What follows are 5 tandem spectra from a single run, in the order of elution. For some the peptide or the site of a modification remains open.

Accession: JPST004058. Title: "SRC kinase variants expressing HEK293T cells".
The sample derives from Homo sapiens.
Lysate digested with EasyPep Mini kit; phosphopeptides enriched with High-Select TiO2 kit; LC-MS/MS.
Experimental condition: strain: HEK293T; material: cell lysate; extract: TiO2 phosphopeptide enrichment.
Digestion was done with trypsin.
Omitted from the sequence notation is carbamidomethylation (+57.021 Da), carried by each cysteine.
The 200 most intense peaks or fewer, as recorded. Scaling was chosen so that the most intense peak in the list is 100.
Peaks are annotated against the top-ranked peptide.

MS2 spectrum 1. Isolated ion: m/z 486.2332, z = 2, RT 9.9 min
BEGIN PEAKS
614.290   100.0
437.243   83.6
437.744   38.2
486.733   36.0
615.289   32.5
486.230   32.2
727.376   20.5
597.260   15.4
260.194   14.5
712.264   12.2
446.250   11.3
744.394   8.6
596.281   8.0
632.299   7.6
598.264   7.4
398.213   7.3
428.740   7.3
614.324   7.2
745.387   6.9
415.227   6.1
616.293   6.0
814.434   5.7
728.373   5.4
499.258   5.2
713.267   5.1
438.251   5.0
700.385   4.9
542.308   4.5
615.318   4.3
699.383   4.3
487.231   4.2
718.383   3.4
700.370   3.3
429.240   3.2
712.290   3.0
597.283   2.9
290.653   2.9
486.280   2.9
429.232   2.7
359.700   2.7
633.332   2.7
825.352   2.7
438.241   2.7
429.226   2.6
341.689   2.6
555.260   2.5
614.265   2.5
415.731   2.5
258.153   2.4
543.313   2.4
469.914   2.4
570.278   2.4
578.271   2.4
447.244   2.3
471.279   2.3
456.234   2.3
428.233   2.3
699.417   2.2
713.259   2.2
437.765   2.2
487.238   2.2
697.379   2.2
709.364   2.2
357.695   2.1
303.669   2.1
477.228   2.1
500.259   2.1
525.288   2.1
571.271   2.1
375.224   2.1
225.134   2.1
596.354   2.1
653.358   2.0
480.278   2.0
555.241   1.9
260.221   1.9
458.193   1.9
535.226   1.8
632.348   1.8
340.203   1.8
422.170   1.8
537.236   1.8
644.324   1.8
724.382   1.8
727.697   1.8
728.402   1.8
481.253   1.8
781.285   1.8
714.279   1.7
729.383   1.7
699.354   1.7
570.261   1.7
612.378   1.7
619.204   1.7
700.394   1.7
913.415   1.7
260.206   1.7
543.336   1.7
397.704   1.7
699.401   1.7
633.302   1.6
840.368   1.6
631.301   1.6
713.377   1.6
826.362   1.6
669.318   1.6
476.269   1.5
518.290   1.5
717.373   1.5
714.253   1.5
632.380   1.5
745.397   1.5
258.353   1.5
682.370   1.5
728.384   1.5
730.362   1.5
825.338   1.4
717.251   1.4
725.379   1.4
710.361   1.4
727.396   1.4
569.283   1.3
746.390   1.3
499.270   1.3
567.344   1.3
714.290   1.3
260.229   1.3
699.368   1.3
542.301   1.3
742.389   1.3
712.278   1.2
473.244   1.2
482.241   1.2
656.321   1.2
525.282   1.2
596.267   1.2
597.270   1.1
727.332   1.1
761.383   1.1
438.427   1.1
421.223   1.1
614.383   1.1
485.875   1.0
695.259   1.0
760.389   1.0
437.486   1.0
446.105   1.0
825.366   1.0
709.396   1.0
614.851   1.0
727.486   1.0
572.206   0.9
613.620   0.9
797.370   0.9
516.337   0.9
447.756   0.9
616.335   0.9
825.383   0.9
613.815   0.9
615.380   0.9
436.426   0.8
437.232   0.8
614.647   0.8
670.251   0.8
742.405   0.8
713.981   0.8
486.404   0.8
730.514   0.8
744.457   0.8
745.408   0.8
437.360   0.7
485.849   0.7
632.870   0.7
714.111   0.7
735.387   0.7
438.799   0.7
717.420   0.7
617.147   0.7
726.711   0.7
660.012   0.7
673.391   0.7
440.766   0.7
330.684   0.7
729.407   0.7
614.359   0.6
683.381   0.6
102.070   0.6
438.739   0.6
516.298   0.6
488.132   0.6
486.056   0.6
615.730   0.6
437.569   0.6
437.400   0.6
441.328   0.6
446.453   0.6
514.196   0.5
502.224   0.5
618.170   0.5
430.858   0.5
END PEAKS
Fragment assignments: 614.29 = b6-H3PO4; 437.24 = p-H3PO4++; 486.73 = p++ iso1; 486.23 = p++; 727.38 = b7-H3PO4; 260.19 = y2; 712.26 = b6; 398.21 = b4-H3PO4; 499.26 = b5-H3PO4; 487.23 = p++ iso2; 825.35 = b7; 258.15 = b2; 487.24 = p++ iso2; 477.23 = p-H2O++; 500.26 = b5-H3PO4 iso1; 375.22 = y3; 826.36 = b7 iso1; 476.27 = y4; 717.37 = y7-H3PO4; 714.29 = y6; 616.34 = y6-H3PO4
Best candidate: RTAS[Phospho]TDLK
Confidence: 85%
Other candidates: RT[Phospho]ASTDLK, probability 10%
The fragments leave the site open.
Mass error: +3.5 ppm | Intensity explained: 44% | Organism: Homo sapiens

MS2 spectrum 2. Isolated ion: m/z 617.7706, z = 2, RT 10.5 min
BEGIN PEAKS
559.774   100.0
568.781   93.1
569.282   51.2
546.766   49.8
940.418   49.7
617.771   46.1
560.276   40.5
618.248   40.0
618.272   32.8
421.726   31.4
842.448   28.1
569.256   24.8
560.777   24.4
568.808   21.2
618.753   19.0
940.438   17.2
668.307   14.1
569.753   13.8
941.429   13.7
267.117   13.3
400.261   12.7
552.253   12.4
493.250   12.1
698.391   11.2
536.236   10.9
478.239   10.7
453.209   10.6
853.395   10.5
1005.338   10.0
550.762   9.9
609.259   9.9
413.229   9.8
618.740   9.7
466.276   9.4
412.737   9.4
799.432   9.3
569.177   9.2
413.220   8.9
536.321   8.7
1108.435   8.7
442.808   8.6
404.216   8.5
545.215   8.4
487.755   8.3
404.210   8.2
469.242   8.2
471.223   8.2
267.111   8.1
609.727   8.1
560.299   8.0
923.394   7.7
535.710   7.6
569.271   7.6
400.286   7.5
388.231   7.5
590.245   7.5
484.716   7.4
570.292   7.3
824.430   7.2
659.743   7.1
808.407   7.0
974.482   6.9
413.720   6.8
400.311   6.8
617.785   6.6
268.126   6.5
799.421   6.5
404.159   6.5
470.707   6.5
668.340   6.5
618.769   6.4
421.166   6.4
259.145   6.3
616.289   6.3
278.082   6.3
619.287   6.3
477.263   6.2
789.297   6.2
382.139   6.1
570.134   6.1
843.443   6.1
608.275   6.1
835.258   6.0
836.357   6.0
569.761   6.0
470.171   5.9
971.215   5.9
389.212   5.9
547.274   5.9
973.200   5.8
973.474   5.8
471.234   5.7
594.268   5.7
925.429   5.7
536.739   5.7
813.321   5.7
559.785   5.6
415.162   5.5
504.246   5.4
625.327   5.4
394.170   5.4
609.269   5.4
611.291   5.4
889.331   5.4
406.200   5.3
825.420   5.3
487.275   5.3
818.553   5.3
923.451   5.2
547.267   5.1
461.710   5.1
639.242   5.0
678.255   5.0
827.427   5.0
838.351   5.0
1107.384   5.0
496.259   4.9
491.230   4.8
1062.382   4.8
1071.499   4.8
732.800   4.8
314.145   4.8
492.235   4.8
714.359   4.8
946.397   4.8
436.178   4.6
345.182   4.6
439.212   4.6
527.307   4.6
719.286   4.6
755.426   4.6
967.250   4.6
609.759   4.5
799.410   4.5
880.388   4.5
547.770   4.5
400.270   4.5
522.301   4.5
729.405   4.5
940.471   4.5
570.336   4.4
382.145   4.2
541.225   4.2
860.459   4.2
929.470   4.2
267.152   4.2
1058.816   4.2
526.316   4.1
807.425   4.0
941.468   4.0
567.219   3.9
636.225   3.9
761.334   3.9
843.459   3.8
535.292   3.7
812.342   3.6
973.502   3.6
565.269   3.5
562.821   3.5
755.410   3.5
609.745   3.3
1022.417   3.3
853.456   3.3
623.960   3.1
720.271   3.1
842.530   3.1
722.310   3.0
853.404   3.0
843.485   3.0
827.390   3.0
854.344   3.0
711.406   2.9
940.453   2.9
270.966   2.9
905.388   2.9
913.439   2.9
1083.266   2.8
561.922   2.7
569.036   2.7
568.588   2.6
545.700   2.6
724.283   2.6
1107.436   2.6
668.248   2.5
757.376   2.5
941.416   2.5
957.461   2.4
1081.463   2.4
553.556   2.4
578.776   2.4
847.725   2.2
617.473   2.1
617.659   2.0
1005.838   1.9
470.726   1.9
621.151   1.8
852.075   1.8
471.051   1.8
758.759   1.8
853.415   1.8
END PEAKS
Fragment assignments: 568.78 = p-H3PO4++; 940.42 = y8; 421.73 = y8-H3PO4++; 842.45 = y8-H3PO4; 668.31 = y5; 267.12 = a2; 400.26 = y3; 698.39 = y6-H3PO4; 536.24 = y9++; 853.40 = y7; 609.26 = p-NH3++; 923.39 = y8-NH3; 535.71 = b9-H2O++; 974.48 = y9-H3PO4 iso1; 404.16 = internal MSGQ; 470.71 = y8++; 382.14 = b3; 835.26 = b7; 836.36 = y7-NH3; 973.47 = y9-H3PO4; 536.74 = y9++ iso1; 461.71 = y8-H2O++; 570.34 = y5-H3PO4; 567.22 = b5; 755.41 = y7-H3PO4
Best candidate: YMSGQTS[Phospho]PRK
Confidence: 95%
Mass error: +4.3 ppm | Intensity explained: 21% | Organism: Homo sapiens

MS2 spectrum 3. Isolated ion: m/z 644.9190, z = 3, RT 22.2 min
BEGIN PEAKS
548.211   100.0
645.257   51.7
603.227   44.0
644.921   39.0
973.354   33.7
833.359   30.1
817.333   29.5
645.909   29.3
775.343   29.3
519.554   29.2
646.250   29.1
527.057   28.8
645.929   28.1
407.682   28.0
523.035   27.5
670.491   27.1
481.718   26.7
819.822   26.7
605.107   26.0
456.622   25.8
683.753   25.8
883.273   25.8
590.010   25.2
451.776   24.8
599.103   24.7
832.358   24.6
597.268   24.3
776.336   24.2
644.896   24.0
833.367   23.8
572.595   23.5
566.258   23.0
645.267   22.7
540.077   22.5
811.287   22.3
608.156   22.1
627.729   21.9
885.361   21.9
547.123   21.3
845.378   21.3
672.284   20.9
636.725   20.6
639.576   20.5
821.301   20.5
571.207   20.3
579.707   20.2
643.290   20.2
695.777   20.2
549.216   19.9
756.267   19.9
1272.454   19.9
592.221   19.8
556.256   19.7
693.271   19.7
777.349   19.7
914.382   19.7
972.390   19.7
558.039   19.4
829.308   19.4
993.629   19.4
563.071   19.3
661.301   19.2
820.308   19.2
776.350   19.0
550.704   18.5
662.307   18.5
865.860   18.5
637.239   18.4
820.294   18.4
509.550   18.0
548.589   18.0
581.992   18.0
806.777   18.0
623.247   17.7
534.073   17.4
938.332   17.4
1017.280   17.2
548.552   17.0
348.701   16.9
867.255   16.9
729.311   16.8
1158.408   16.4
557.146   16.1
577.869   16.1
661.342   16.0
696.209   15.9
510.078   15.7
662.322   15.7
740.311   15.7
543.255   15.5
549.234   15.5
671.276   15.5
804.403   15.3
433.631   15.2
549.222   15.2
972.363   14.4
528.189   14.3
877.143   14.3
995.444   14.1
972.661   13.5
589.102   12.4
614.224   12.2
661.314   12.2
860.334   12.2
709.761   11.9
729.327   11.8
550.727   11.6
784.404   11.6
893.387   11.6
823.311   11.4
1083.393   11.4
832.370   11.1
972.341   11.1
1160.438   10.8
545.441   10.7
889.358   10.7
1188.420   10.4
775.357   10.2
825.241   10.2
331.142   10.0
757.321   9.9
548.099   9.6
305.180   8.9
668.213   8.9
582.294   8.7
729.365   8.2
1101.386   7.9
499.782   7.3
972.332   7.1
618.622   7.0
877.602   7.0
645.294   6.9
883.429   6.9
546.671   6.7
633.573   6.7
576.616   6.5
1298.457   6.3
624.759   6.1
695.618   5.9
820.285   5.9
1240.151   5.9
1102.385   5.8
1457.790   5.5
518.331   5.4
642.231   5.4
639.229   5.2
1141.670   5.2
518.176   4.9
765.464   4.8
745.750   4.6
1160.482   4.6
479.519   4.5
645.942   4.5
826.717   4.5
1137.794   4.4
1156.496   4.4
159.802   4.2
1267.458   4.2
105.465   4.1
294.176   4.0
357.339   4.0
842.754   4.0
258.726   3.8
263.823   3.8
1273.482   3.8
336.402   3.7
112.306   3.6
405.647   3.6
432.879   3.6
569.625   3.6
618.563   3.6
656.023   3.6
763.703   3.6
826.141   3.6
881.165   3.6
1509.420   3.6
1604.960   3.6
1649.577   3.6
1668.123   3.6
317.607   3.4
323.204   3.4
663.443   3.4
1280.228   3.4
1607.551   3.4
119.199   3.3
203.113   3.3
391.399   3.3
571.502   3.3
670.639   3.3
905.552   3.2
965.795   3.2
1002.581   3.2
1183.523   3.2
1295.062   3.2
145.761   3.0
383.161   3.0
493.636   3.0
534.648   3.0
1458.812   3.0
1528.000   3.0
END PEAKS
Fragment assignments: 548.21 = y4; 645.26 = p+++ iso1; 644.92 = p+++; 775.34 = y6; 407.68 = y7-H2O++; 832.36 = y7; 833.37 = y7 iso1; 627.73 = b10-H2O++; 885.36 = y14++; 636.73 = b10++; 579.71 = b9++; 643.29 = y5-H2O; 549.22 = y4 iso1; 1272.45 = b10; 693.27 = b11++; 661.30 = y5; 776.35 = y6 iso1; 820.29 = y13-NH3++; 1158.41 = b9; 543.26 = b4; 729.33 = b6; 1083.39 = b8-H2O; 972.34 = b7; 757.32 = y6-H2O; 305.18 = y3; 1101.39 = b8; 1102.39 = b8 iso1
Best candidate: YLEHGEY[Phospho]EGNLY[Phospho]GTK
Confidence: 90%
Other candidates: Y[Phospho]LEHGEYEGNLY[Phospho]GTK, probability 10%
The fragments leave the site open.
Mass error: -1.5 ppm | Intensity explained: 22% | Organism: Homo sapiens

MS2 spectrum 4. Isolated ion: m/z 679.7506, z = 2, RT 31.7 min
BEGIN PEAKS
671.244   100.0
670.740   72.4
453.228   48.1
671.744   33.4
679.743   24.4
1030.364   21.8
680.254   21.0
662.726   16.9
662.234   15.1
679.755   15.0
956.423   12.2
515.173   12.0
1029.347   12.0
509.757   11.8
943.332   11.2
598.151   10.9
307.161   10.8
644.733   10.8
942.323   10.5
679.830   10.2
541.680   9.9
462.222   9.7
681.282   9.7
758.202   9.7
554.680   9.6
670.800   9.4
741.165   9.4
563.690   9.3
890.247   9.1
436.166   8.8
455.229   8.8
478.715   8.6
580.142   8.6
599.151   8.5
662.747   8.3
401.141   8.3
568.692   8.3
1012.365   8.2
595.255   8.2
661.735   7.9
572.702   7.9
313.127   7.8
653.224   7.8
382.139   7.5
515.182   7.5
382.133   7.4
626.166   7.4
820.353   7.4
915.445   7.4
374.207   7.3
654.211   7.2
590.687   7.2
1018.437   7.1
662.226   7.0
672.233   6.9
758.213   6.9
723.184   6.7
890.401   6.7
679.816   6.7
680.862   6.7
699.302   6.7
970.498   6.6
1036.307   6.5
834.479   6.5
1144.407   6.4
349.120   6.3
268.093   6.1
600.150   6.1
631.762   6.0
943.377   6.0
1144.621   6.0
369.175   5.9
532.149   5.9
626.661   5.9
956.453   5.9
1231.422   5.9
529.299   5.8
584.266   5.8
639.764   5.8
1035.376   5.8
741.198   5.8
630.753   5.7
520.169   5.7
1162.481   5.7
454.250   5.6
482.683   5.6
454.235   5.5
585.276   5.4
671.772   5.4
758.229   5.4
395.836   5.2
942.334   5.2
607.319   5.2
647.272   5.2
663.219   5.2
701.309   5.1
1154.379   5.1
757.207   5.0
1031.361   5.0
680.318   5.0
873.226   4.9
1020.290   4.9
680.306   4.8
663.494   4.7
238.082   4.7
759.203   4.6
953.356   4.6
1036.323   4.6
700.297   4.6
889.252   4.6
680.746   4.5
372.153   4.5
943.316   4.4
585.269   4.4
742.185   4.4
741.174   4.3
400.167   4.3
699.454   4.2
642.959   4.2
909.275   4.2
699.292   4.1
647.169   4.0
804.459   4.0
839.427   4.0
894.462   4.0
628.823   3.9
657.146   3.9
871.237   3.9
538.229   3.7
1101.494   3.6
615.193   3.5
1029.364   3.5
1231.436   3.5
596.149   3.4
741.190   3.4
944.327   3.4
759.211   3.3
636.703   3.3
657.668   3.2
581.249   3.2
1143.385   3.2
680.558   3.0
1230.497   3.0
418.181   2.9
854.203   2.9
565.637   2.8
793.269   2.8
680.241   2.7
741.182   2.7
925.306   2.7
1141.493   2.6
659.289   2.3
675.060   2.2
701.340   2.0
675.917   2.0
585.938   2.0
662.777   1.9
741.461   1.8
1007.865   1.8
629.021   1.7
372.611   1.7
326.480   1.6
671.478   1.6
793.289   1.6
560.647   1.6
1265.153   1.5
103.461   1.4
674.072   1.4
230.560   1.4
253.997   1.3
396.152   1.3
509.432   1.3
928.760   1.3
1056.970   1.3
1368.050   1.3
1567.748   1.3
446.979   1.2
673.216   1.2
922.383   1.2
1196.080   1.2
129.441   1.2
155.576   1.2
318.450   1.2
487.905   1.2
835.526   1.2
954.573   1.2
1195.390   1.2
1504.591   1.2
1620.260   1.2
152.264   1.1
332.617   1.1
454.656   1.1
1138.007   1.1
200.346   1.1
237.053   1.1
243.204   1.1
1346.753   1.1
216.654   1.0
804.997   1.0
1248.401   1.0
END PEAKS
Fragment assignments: 671.24 = p-H2O++ iso1; 670.74 = p-H2O++; 453.23 = y3; 671.74 = p-H2O++ iso2; 679.74 = p++; 1029.35 = y7; 943.33 = y6 iso1; 942.32 = y6; 758.20 = b6-NH3; 563.69 = y8-NH3++; 515.18 = y7++; 1036.31 = b8-NH3; 584.27 = y4; 630.75 = p-H3PO4++; 454.24 = y3 iso1; 757.21 = b6-H2O; 759.20 = b6-NH3 iso1; 889.25 = b7-NH3; 585.27 = y4 iso1; 699.29 = y5; 944.33 = y6 iso2; 1143.39 = y8; 925.31 = y6-NH3
Best candidate: QSNSY[Phospho]DMFMR
Confidence: 99%
Mass error: +2.5 ppm | Intensity explained: 30% | Organism: Homo sapiens

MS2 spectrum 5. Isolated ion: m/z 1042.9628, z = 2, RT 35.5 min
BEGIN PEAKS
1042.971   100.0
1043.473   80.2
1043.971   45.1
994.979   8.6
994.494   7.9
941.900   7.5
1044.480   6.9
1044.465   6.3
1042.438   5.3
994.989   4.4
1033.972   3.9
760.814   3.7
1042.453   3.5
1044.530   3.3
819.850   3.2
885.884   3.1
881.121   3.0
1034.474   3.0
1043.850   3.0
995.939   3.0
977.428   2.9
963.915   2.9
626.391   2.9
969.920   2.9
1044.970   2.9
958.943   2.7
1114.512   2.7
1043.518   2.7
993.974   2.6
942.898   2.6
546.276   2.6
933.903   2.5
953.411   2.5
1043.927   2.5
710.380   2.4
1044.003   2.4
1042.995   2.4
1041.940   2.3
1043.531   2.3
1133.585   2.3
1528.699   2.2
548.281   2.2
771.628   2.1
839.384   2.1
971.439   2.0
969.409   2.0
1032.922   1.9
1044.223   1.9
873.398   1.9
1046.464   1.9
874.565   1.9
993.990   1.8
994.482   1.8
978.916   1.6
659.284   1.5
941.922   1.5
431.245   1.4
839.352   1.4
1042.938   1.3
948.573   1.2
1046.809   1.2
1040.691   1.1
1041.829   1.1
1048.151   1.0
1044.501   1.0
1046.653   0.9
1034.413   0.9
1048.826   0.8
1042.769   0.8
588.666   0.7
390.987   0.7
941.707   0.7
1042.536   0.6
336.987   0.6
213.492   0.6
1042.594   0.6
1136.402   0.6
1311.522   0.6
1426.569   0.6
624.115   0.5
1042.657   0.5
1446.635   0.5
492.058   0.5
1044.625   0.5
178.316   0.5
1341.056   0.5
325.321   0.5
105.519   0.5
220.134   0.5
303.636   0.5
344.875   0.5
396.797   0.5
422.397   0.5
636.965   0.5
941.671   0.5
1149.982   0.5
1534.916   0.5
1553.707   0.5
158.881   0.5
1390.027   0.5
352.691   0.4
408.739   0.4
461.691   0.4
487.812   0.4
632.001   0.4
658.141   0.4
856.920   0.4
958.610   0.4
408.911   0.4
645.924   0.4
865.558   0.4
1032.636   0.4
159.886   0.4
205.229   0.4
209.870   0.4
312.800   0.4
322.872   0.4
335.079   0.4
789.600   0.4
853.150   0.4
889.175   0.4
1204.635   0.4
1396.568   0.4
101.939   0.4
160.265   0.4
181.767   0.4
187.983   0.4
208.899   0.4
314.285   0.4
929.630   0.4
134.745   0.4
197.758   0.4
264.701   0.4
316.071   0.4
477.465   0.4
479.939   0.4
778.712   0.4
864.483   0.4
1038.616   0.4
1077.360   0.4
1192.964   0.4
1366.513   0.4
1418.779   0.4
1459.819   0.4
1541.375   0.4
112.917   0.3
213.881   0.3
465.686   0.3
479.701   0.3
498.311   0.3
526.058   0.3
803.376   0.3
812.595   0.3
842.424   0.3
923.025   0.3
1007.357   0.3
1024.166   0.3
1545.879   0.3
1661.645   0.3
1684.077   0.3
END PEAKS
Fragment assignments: 1042.97 = p++; 1043.47 = p++ iso1; 941.90 = b16++; 1033.97 = p-H2O++; 819.85 = y14-H2O++; 1034.47 = p-H2O++ iso1; 977.43 = b17++; 1114.51 = y10-H2O; 993.97 = p-H3PO4++; 546.28 = y5; 953.41 = b8; 994.48 = p-H3PO4++ iso1; 431.25 = y4; 839.35 = b7; 1311.52 = b11; 1426.57 = b12
Best candidate: VETVKS[Phospho]DNKDDDIDIDAI
Confidence: 75%
Other candidates: VET[Phospho]VKSDNKDDDIDIDAI, probability 15%
The fragments leave the site open.
Organism: Homo sapiens